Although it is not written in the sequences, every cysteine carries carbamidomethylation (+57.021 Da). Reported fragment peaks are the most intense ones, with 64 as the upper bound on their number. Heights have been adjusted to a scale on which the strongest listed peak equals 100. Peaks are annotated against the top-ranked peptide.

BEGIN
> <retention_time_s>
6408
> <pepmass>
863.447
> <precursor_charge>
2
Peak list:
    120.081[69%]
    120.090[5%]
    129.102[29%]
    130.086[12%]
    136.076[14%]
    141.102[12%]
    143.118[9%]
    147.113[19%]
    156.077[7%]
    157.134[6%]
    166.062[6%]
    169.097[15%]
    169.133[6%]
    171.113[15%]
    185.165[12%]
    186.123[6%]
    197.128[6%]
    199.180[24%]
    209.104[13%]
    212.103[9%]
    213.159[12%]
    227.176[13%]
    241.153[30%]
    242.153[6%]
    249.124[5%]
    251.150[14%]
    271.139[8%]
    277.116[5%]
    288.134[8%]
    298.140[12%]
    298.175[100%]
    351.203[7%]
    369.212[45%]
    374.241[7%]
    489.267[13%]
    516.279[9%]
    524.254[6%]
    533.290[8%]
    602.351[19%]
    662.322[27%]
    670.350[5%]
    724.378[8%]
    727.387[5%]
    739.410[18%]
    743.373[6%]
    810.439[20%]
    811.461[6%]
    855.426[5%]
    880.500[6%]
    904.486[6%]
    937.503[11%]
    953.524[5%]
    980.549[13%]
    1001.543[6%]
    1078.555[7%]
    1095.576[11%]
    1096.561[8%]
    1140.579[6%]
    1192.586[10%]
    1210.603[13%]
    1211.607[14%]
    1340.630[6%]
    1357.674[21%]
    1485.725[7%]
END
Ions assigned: 120.081: imm. F | 129.102: y1-H2O | 130.086: y1-NH3 | 136.076: imm. Y | 143.118: internal IG-CO | 147.113: y1 | 171.113: internal IG | 186.123: internal KG | 213.159: a2 | 241.153: b2 | 249.124: internal EF-CO | 277.116: internal EF | 298.175: b3 | 351.203: b4-H2O | 369.212: b4 | 739.410: y6 | 743.373: y14++ | 1340.630: y12-NH3 | 1357.674: y12 | 1485.725: y14
Match: [Formyl]-VIGAGEFGEVYKGMLK
Est. probability: 0.40
Not ruled out: none found

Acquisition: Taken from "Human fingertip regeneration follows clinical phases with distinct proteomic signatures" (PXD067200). The sample material stems from Homo sapiens. Sample conditions: material: wound fluid; clinical group: fingertip amputation wound; treatment: silicone finger cap. Cleavage enzyme: trypsin. The experiment used Q Exactive HF as its mass spectrometer.